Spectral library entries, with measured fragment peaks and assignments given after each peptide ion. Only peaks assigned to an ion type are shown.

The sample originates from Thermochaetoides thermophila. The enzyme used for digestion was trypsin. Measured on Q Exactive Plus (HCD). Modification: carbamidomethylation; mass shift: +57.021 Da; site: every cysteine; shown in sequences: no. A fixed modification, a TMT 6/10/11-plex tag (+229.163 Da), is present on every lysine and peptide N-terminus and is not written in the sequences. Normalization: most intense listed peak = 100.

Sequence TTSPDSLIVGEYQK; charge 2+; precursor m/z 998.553
BEGIN PEAKS
  peak_mz 230.170, RelativeIntensity 95, label intact tag
  peak_mz 303.221, RelativeIntensity 16, label a1
  peak_mz 331.217, RelativeIntensity 39, label b1
  peak_mz 376.274, RelativeIntensity 42, label y1
  peak_mz 432.264, RelativeIntensity 33, label b2
  peak_mz 491.301, RelativeIntensity 21, label a3
  peak_mz 504.333, RelativeIntensity 33, label y2
  peak_mz 519.296, RelativeIntensity 72, label b3
  peak_mz 667.396, RelativeIntensity 48, label y3
  peak_mz 731.376, RelativeIntensity 94, label b5
  peak_mz 796.438, RelativeIntensity 15, label y4
  peak_mz 818.407, RelativeIntensity 30, label b6
  peak_mz 853.459, RelativeIntensity 100, label y5
  peak_mz 903.497, RelativeIntensity 17, label a7
  peak_mz 931.492, RelativeIntensity 62, label b7
  peak_mz 952.528, RelativeIntensity 76, label y6
  peak_mz 989.546, RelativeIntensity 43, label parent-H2O++
  peak_mz 990.046, RelativeIntensity 66, label parent-NH3++
  peak_mz 1044.576, RelativeIntensity 64, label b8
  peak_mz 1065.611, RelativeIntensity 43, label y7
  peak_mz 1143.643, RelativeIntensity 47, label b9
  peak_mz 1265.727, RelativeIntensity 63, label y9
  peak_mz 1329.708, RelativeIntensity 27, label b11
  peak_mz 1477.806, RelativeIntensity 47, label y11
END PEAKS
Confidence in the match: almost certain

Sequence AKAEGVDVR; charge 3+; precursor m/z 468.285
BEGIN PEAKS
  peak_mz 158.092, RelativeIntensity 3, label y1-NH3
  peak_mz 175.119, RelativeIntensity 14, label y1
  peak_mz 230.170, RelativeIntensity 8, label intact tag
  peak_mz 257.160, RelativeIntensity 4, label y2-NH3
  peak_mz 274.187, RelativeIntensity 83, label y2
  peak_mz 329.735, RelativeIntensity 2, label b2++
  peak_mz 429.775, RelativeIntensity 5, label b4++
  peak_mz 458.286, RelativeIntensity 6, label b5++
  peak_mz 507.820, RelativeIntensity 6, label b6++
  peak_mz 545.303, RelativeIntensity 2, label y5
  peak_mz 565.334, RelativeIntensity 100, label b7++
END PEAKS
Confidence in the match: almost certain